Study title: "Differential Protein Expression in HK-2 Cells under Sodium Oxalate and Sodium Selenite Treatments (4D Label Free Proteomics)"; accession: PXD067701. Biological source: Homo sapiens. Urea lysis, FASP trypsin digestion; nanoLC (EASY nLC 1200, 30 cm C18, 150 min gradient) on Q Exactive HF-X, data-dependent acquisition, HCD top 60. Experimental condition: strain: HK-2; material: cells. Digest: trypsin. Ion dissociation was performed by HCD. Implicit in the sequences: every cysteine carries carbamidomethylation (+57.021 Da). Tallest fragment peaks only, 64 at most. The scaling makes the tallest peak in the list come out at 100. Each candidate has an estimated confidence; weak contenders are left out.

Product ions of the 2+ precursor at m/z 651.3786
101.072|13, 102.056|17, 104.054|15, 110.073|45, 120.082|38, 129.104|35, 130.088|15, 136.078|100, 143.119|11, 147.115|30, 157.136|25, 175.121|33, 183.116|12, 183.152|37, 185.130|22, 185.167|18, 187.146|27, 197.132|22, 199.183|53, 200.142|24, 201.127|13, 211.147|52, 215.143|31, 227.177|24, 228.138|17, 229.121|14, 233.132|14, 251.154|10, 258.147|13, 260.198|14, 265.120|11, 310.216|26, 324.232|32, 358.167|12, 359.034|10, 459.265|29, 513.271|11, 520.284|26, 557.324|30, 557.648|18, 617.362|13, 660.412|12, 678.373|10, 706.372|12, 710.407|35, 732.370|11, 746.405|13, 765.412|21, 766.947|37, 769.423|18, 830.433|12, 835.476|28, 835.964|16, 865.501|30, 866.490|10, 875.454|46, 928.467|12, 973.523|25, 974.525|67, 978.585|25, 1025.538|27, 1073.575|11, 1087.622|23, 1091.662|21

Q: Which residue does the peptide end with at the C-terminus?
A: R, arginine.

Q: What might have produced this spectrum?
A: ITIVEEVETLR
Confidence: 0.99

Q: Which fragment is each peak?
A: 974.525 (y8), 875.454 (y7), 175.121 (y1), 215.143 (b2), 187.146 (a2), 310.216 (b3-H2O), 1087.622 (y9), 197.132 (b2-H2O), 102.056 (imm(E)), 617.362 (y5), 746.405 (y6)

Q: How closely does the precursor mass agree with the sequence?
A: Theory gives m/z 651.3692; the error is then +14.4 ppm.

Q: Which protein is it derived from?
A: Plectin (PLEC, Q15149), residues 3426 to 3436.